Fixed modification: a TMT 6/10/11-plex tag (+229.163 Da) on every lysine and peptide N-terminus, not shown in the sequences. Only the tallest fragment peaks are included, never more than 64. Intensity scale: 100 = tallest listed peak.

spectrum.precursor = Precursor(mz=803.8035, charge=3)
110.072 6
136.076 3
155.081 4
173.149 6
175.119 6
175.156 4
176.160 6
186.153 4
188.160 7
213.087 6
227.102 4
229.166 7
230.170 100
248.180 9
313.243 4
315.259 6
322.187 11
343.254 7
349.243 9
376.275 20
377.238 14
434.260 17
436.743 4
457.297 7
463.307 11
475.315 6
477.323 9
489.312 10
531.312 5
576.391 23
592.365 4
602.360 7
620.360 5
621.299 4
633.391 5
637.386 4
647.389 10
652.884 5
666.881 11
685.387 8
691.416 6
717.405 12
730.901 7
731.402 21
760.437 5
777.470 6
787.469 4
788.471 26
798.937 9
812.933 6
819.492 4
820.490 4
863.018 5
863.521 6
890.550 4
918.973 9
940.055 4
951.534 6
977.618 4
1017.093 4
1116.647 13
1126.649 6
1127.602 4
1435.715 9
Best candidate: FGPPGPPGKPEISNVTK
How sure: 0.99
Alternatives: none
PTMs: only the fixed ones
Bond coverage: 10 of 16
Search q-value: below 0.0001
Protein: Titin (TTN, A0A5F5PKC5)
Organism: Equus caballus
Observed mass: 2408.389 Da
Assigned peaks:
110.072 6 n/a
136.076 3 n/a
155.081 4 n/a
173.149 6 n/a
175.119 6 n/a
175.156 4 n/a
176.160 6 n/a
186.153 4 n/a
188.160 7 n/a
213.087 6 n/a
227.102 4 n/a
229.166 7 n/a
230.170 100 cleaved tag
248.180 9 n/a
313.243 4 n/a
315.259 6 n/a
322.187 11 n/a
343.254 7 n/a
349.243 9 a1
376.275 20 y1
377.238 14 b1
434.260 17 b2
436.743 4 n/a
457.297 7 n/a
463.307 11 n/a
475.315 6 n/a
477.323 9 y2
489.312 10 n/a
531.312 5 b3
576.391 23 y3
592.365 4 n/a
602.360 7 n/a
620.360 5 n/a
621.299 4 n/a
633.391 5 n/a
637.386 4 n/a
647.389 10 b9(2+)
652.884 5 n/a
666.881 11 n/a
685.387 8 b5
691.416 6 n/a
717.405 12 n/a
730.901 7 n/a
731.402 21 n/a
760.437 5 b11(2+)
777.470 6 y5
787.469 4 n/a
788.471 26 n/a
798.937 9 n/a
812.933 6 n/a
819.492 4 n/a
820.490 4 n/a
863.018 5 y12(2+)
863.521 6 y12(2+) iso1
890.550 4 y6
918.973 9 n/a
940.055 4 y14(2+)
951.534 6 n/a
977.618 4 n/a
1017.093 4 y16(2+)
1116.647 13 y8
1126.649 6 n/a
1127.602 4 n/a
1435.715 9 n/a

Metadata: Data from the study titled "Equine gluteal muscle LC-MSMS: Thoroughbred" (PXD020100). Origin (species): Equus caballus. Snap-frozen gluteus medius lysed in RIPA with protease inhibitors, FASP trypsin digestion, TMT11 labelling, fractionation, 125 min PepMap RSLC nanoLC, Q Exactive HF-X, top-20 HCD (120k MS1, 45k MS2). The peptides come from proteins digested with trypsin.